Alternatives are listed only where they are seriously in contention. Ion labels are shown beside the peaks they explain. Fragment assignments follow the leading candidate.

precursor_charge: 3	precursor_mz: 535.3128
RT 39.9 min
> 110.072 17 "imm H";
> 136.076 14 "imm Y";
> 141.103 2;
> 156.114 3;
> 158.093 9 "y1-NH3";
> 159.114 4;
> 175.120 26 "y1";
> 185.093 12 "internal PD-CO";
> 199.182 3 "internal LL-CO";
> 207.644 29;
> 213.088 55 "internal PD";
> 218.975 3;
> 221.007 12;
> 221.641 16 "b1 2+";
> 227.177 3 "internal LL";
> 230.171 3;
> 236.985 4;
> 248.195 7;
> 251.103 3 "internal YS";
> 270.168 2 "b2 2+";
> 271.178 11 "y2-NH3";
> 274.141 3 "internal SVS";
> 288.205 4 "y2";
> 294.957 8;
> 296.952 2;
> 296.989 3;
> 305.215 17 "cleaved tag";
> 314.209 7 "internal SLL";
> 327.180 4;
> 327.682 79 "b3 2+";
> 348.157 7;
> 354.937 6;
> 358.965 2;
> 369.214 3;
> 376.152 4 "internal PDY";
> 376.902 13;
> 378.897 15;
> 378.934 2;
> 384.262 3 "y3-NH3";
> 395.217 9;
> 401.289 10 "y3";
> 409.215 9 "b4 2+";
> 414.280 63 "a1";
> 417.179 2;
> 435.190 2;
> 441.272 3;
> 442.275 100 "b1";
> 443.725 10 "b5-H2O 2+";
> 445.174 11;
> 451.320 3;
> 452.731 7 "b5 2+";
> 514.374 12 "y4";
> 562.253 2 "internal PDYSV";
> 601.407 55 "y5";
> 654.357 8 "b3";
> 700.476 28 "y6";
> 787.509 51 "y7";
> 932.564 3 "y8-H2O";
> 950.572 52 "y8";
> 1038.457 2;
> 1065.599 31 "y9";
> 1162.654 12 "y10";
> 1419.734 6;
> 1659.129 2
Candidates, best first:
1. [TMTpro]-HPDYSVSLLLR (very high)
Modifications: a TMTpro tag on the N-terminus | Formula: C67[13C]7H119N17[15N]2O20 | Monoisotopic mass: 1602.9054 Da | Mass error: +6.9 ppm | Bond coverage: 10 of 10 | Protein match: Albumin (Alb, P07724) | Protein's organism: Mus musculus

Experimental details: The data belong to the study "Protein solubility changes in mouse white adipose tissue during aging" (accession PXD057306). This one is from Mus musculus. Recorded for this sample: run type: fraction series; material: white adipose tissue; fraction: basic pH reverse phase fraction 12. Cleavage enzyme: trypsin. The instrument was Q Exactive HF, and the fragmentation method was HCD.